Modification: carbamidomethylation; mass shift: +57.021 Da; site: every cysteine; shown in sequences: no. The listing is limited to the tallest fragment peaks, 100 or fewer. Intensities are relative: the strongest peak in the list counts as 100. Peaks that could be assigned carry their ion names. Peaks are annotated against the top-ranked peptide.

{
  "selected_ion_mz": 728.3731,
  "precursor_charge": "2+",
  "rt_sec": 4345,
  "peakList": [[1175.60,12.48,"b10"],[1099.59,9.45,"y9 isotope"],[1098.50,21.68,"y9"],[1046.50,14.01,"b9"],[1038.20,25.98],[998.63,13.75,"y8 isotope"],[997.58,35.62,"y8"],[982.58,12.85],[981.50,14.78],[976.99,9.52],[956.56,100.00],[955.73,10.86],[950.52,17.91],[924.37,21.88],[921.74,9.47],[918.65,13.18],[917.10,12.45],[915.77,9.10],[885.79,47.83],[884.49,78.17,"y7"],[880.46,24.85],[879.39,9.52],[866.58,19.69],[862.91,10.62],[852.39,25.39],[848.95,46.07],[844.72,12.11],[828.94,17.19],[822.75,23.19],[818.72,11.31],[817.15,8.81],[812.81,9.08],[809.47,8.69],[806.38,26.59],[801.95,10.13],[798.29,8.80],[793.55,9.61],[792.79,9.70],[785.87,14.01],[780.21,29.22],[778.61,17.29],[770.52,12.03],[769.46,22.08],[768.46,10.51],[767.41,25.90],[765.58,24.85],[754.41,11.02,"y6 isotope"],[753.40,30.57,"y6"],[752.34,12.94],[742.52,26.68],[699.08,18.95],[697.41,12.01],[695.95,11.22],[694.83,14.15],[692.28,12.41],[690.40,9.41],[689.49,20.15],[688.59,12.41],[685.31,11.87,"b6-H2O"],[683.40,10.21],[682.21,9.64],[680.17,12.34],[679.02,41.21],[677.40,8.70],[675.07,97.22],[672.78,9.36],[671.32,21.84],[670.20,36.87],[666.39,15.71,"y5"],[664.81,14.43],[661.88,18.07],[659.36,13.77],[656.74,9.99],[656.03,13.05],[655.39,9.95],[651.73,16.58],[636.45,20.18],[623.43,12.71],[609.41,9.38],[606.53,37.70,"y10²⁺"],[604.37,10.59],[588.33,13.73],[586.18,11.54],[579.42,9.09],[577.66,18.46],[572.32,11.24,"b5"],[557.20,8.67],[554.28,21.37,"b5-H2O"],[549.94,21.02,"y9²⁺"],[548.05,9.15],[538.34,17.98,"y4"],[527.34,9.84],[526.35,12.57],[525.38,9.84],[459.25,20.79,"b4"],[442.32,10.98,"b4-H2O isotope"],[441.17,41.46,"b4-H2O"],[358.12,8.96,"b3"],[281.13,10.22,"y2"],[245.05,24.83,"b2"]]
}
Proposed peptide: DELTIMSKKEYV
Confidence: secure
Alternatives: none
PTMs: none; Formula: C64H106N14O22S; Error: -0.7 ppm; Matched intensity: 26%; Protein: La protein homolog (sla1, P87058)

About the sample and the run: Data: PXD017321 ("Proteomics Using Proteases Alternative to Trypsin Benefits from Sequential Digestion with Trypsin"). This one is from Schizosaccharomyces pombe OY26. The sample: strain: oy26; material: whole cell lysate; extract: in-gel digest with AspN. The digestion used Asp-N. Spectra were recorded on LTQ Orbitrap Elite using CID fragmentation. Fragments were measured at unit resolution, so match them within 0.5 m/z.